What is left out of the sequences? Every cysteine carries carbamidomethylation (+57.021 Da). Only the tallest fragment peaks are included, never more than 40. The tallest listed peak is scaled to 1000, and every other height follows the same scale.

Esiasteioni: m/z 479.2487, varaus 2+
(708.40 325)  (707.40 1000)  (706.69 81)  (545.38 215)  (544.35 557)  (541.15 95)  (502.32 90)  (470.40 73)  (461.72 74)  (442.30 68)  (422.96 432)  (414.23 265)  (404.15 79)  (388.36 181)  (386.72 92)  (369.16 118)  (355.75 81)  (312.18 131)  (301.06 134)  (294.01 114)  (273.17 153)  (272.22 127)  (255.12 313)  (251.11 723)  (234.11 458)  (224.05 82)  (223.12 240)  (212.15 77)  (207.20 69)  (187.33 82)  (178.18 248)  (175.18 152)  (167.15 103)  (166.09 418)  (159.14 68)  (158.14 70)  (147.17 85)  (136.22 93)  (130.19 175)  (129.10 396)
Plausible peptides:
1. LHYGTNPR, 99%
Calculated mass: 956.4828 Da
Mass error: +0.0 ppm
Share of listed intensity explained: 52%
Bond coverage: 5 of 7
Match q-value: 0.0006
Neutral mass: 956.483 Da
Residues whose order the peaks leave open: G4-N6
Peaks accounted for: 175.18 -> y1+ | 272.22 -> y2+ | 544.35 -> y5+ | 707.40 -> y6+ | 422.96 -> y7++ | 251.11 -> b2+ | 414.23 -> b3+ | 158.14 -> y1-NH3+ | 369.16 -> y3-NH3+ | 223.12 -> a2+ | 136.22 -> immonium Y | 545.38 -> y5+ iso1 | 708.40 -> y6+ iso1

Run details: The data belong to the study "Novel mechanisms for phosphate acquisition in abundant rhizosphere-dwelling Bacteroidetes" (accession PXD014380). The analysed material came from Flavobacterium sp. 316. Protease: trypsin. Recorded on Orbitrap Fusion ETD. MS2 resolution: low (0.5 m/z tolerance).